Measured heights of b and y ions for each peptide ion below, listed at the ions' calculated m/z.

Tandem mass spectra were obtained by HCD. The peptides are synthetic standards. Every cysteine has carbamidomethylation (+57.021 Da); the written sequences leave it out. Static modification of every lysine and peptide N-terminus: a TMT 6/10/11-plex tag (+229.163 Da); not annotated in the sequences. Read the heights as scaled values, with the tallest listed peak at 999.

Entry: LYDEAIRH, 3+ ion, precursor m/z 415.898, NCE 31
> 156.077 -- 310 "y_1+"
> 213.135 -- 50 "y_3++"
> 248.653 -- 90 "y_4++"
> 312.178 -- 220 "y_2+"
> 313.174 -- 60 "y_5++"
> 343.254 -- 699 "b_1+"
> 425.262 -- 430 "y_3+"
> 496.299 -- 420 "y_4+"
> 506.318 -- 430 "b_2+"
> 545.808 -- 30 "b_7++"
> 621.345 -- 999 "b_3+"
> 625.342 -- 160 "y_5+"
> 740.369 -- 70 "y_6+"
> 750.387 -- 300 "b_4+"
> 821.424 -- 70 "b_5+"
> 903.432 -- 20 "y_7+"
> 934.508 -- 30 "b_6+"

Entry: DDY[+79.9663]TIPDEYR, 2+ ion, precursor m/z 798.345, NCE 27
> 175.119 -- 300 "y_1+"
> 338.182 -- 819 "y_2+"
> 345.197 -- 250 "b_1+"
> 460.224 -- 420 "b_2+"
> 467.225 -- 999 "y_3+"
> 582.252 -- 60 "y_4+"
> 679.305 -- 659 "y_5+"
> 804.301 -- 110 "b_4+"
> 917.385 -- 769 "b_5+"
> 1129.465 -- 669 "b_7+"
> 1136.466 -- 230 "y_8+"
> 1251.493 -- 120 "y_9+"
> 1258.508 -- 370 "b_8+"

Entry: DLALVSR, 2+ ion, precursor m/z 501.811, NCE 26
> 175.119 -- 949 "y_1+"
> 262.151 -- 110 "y_2+"
> 345.197 -- 639 "b_1+"
> 361.219 -- 50 "y_3+"
> 458.281 -- 180 "b_2+"
> 474.303 -- 120 "y_4+"
> 529.318 -- 450 "b_3+"
> 545.341 -- 220 "y_5+"
> 642.402 -- 999 "b_4+"
> 658.425 -- 679 "y_6+"
> 741.471 -- 919 "b_5+"
> 828.503 -- 629 "b_6+"

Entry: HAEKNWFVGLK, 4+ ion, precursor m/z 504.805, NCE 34
> 245.184 -- 30 "y_2++"
> 284.158 -- 40 "b_3++"
> 308.860 -- 40 "b_4+++"
> 323.228 -- 10 "y_4++"
> 346.875 -- 280 "b_5+++"
> 367.229 -- 50 "b_1+"
> 376.276 -- 440 "y_1+"
> 408.901 -- 559 "b_6+++"
> 438.266 -- 20 "b_2+"
> 457.924 -- 100 "b_7+++"
> 462.787 -- 100 "b_4++"
> 489.360 -- 140 "y_2+"
> 490.947 -- 10 "b_8+++"
> 509.954 -- 10 "b_9+++"
> 519.808 -- 679 "b_5++"
> 546.381 -- 999 "y_3+"
> 567.309 -- 10 "b_3+"
> 612.848 -- 490 "b_6++"
> 645.450 -- 360 "y_4+"
> 686.382 -- 330 "b_7++"
> 735.917 -- 40 "b_8++"
> 764.427 -- 60 "b_9++"
> 792.518 -- 40 "y_5+"

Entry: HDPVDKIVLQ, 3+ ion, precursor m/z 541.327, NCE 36
> 147.076 -- 446 "y_1+"
> 241.632 -- 143 "b_2++"
> 260.160 -- 250 "y_2+"
> 290.158 -- 214 "b_3++"
> 339.692 -- 89 "b_4++"
> 367.229 -- 161 "b_1+"
> 397.206 -- 321 "b_5++"
> 482.256 -- 999 "b_2+"
> 575.835 -- 981 "b_6++"
> 579.309 -- 161 "b_3+"
> 632.377 -- 785 "b_7++"
> 678.377 -- 36 "b_4+"
> 681.911 -- 482 "b_8++"
> 738.453 -- 71 "b_9++"
> 793.404 -- 178 "b_5+"
> 944.598 -- 71 "y_6+"

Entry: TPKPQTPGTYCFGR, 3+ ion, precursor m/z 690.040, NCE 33
> 175.119 -- 190 "y_1+"
> 232.140 -- 40 "y_2+"
> 331.218 -- 749 "b_1+"
> 379.209 -- 50 "y_3+"
> 393.268 -- 470 "b_3++"
> 479.216 -- 110 "y_8++"
> 505.824 -- 380 "b_5++"
> 539.240 -- 40 "y_4+"
> 556.347 -- 759 "b_6++"
> 633.385 -- 70 "b_8++"
> 683.908 -- 220 "b_9++"
> 702.303 -- 70 "y_5+"
> 765.440 -- 130 "b_10++"
> 785.529 -- 70 "b_3+"
> 820.924 -- 70 "y_12++"
> 845.455 -- 170 "b_11++"
> 860.372 -- 90 "y_7+"
> 869.451 -- 999 "y_13++"
> 918.990 -- 80 "b_12++"
> 947.500 -- 170 "b_13++"
> 1058.472 -- 90 "y_9+"
> 1283.584 -- 250 "y_11+"

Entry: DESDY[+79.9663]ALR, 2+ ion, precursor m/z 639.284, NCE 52
> 175.119 -- 999 "y_1+"
> 288.203 -- 90 "y_2+"
> 345.197 -- 400 "b_1+"
> 359.240 -- 60 "y_3+"
> 474.240 -- 190 "b_2+"
> 561.272 -- 130 "b_3+"
> 602.270 -- 130 "y_4+"
> 676.299 -- 969 "b_4+"
> 804.329 -- 20 "y_6+"
> 919.328 -- 60 "b_5+"
> 933.371 -- 10 "y_7+"

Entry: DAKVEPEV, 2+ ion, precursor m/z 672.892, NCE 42
> 118.086 -- 20 "y_1+"
> 247.129 -- 60 "y_2+"
> 344.182 -- 260 "y_3+"
> 345.197 -- 619 "b_1+"
> 416.234 -- 290 "b_2+"
> 436.784 -- 430 "b_4++"
> 500.797 -- 10 "y_7++"
> 501.305 -- 999 "b_5++"
> 549.832 -- 160 "b_6++"
> 614.353 -- 210 "b_7++"
> 773.492 -- 180 "b_3+"
> 872.561 -- 80 "b_4+"
> 929.551 -- 30 "y_6+"
> 1000.588 -- 50 "y_7+"
> 1001.603 -- 110 "b_5+"

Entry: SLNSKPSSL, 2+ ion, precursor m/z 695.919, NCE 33
> 317.202 -- 200 "b_1+"
> 494.813 -- 999 "b_5++"
> 586.856 -- 200 "b_7++"
> 630.372 -- 400 "b_8++"

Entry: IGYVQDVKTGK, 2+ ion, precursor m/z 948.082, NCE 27
> 343.254 -- 490 "b_1+"
> 376.276 -- 120 "y_1+"
> 400.276 -- 90 "b_2+"
> 433.297 -- 200 "y_2+"
> 495.839 -- 539 "y_5++"
> 534.345 -- 220 "y_3+"
> 563.339 -- 210 "b_3+"
> 617.382 -- 110 "y_7++"
> 662.407 -- 370 "b_4+"
> 681.413 -- 130 "b_8++"
> 731.937 -- 80 "b_9++"
> 776.959 -- 380 "y_10++"
> 790.466 -- 140 "b_5+"
> 891.603 -- 240 "y_4+"
> 905.493 -- 999 "b_6+"
> 990.671 -- 829 "y_5+"
> 1004.561 -- 200 "b_7+"
> 1105.698 -- 200 "y_6+"
> 1233.757 -- 200 "y_7+"
> 1332.825 -- 170 "y_8+"
> 1552.910 -- 230 "y_10+"